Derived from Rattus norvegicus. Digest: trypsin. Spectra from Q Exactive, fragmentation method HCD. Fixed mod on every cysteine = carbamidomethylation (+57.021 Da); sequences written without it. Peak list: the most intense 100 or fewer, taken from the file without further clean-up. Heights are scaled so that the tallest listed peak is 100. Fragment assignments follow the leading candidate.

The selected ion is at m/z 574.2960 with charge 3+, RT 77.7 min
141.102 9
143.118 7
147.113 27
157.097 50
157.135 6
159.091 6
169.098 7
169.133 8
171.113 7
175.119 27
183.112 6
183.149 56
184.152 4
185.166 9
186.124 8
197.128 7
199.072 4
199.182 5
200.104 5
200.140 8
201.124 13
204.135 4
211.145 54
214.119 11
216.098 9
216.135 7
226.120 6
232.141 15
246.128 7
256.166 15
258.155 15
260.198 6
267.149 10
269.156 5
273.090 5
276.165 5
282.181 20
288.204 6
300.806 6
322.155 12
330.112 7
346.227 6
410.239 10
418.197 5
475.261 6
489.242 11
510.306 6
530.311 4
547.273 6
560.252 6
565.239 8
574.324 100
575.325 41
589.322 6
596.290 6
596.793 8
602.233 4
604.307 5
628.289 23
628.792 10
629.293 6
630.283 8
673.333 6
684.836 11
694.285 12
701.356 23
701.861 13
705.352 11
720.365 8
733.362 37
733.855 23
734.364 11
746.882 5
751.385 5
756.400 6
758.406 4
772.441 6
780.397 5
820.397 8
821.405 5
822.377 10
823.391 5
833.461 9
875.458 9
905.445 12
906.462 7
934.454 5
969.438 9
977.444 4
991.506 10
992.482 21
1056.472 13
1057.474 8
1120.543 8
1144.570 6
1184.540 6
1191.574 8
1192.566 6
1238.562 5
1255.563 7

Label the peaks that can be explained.
157.097 -> b2+; 175.119 -> y1+; 256.166 -> b3+; 258.155 -> y2-CH4SO+; 282.181 -> int PLA; 322.155 -> y2+; 410.239 -> int PLAQ; 489.242 -> y12+++; 565.239 -> y4+; 596.290 -> y10-CH4SO++; 596.793 -> y10-CH4SO++ M+1; 628.289 -> y10++; 628.792 -> y10++ M+1; 629.293 -> y10++ M+2; 630.283 -> y5-CH4SO+; 684.836 -> y11++; 694.285 -> y5+; 701.356 -> y12-CH4SO++; 701.861 -> y12-CH4SO++ M+1; 733.362 -> y12++; 822.377 -> y6+; 905.445 -> y7-CH4SO+; 969.438 -> y7+; 992.482 -> y8-CH4SO+; 1056.472 -> y8+; 1057.474 -> y8+ M+1; 1120.543 -> y9-CH4SO+; 1184.540 -> y9+; 1191.574 -> y10-CH4SO+; 1238.562 -> y10-NH3+; 1255.563 -> y10+

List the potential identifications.
GVVPLAQSFKENEM[Oxidation]R
Confidence in the match: almost certain, 99%
Alternatives: none